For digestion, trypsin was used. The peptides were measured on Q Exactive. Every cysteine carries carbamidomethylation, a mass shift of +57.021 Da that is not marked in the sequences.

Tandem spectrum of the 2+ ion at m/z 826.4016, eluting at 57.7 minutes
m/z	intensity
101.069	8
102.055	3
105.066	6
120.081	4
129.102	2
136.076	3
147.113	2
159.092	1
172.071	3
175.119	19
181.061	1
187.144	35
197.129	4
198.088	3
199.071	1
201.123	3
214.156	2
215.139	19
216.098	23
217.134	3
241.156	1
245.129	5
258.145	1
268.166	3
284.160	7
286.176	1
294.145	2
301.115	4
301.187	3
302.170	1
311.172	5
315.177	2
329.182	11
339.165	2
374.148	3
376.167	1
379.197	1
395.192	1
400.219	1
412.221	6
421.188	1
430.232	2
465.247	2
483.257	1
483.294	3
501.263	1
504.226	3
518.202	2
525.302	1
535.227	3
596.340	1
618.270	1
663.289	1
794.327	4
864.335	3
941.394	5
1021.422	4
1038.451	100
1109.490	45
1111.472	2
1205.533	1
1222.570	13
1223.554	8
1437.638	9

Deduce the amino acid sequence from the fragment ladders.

The precursor, m/z 826.4016 with charge state 2+, has neutral mass 1650.789 Da.

The y-ion series, read from the C-terminus, with a start of 19.018 (water plus a proton):
y1 175.119: +156.101 = R
y3 421.188: +246.069 = a gap that could be D + M
y4 535.227: +114.039 = N
y5 663.289: +128.062 = Q
y6 794.327: +131.038 = M
y7 941.394: +147.067 = F
y8 1038.451: +97.057 = P
y9 1109.490: +71.039 = A
y10 1222.570: +113.080 = L/I
Spacing between the final y ion and MH+: 429.23 = a gap of unknown composition

The b series goes from the N-terminus, and its starting value is a proton (1.007):
b2 215.139: +214.132 = a gap that could be L/I + T
b3 302.170: +87.031 = S
b4 430.232: +128.062 = Q

Result: (214.132 Da)SQLAPFMQN(246.069 Da)R, incomplete where a mass is shown. Mass does not tell L from I, so L stands for either.

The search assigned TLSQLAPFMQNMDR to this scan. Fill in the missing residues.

Gap 214.132 -> TL (214.132)
Gap 246.069 -> MD (246.067)
Calculated mass 1650.786 Da; observed 1650.789 Da.

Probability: 0.99
Ion assignments:
- y1+, 175.119
- y3+, 421.188
- y4+, 535.227
- y5+, 663.289
- y6+, 794.327
- y7+, 941.394
- y8+, 1038.451
- y9+, 1109.490
- y10+, 1222.570
- b2+, 215.139
- b3+, 302.170
- b4+, 430.232
- y4-NH3+, 518.202
- y8-NH3+, 1021.422
- y10-NH3+, 1205.533
- b2-H2O+, 197.129
- b3-H2O+, 284.160
- b4-H2O+, 412.221
- b5-H2O+, 525.302
- b6-H2O+, 596.340
- a2+, 187.144
- SQ-H2O internal, 198.088
- LS internal, 201.123
- SQ internal, 216.098
- PF-CO internal, 217.134
- PF internal, 245.129
- LSQ-H2O internal, 311.172
- LSQ internal, 329.182
- MQN internal, 374.148
- PFM internal, 376.167
- SQLA internal, 400.219
- PFMQ internal, 504.226
- PFMQN internal, 618.270
- F immonium, 120.081